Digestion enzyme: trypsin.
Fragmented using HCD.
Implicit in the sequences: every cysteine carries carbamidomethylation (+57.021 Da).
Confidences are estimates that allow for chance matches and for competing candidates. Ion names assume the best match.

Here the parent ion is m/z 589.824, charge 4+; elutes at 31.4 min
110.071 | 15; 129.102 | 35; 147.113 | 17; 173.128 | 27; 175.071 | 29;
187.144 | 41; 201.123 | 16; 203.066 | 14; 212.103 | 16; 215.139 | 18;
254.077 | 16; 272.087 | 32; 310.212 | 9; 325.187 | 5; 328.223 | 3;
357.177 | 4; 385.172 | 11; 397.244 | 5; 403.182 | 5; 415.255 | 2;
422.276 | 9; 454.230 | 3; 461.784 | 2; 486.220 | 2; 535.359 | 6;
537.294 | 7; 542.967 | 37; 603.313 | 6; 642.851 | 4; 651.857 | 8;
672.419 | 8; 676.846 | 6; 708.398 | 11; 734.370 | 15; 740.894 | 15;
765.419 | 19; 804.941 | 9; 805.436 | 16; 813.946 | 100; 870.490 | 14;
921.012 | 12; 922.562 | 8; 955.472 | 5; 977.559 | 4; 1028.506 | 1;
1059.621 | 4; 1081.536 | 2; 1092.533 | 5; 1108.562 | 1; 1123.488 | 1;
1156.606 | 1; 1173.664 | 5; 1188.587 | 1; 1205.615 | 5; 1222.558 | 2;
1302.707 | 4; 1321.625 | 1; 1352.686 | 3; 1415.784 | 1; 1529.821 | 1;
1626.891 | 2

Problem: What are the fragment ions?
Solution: imm H at 110.071, y(1)-18 at 129.102, y(1) at 147.113, int SL-28 at 173.128, a(2) at 175.071, int LT-28 at 187.144, int SL at 201.123, b(2) at 203.066, int PN at 212.103, int LT at 215.139, b(3)-18 at 272.087, int LLT-18 at 310.212, int LPN at 325.187, int LLT at 328.223, int NIE at 357.177, b(4)-18 at 385.172, b(4) at 403.182, int SLLT at 415.255, y(3) at 422.276, int PNIE at 454.230, y(7)(2+) at 461.784, y(4) at 535.359, y(13)(3+) at 542.967, y(10)-18(2+) at 642.851, y(10)(2+) at 651.857, y(5) at 672.419, y(11)(2+) at 708.398, y(12)(2+) at 765.419, y(13)-18(2+) at 804.941, y(13)-17(2+) at 805.436, y(13)(2+) at 813.946, y(14)(2+) at 870.490, y(15)(2+) at 921.012, y(7) at 922.562, y(16)(2+) at 977.559, y(8) at 1059.621, y(9) at 1173.664, y(10) at 1302.707, y(11) at 1415.784, y(12) at 1529.821, y(13) at 1626.891

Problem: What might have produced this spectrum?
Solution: DSSLLTLPNIENHHLHLFKK - 0.99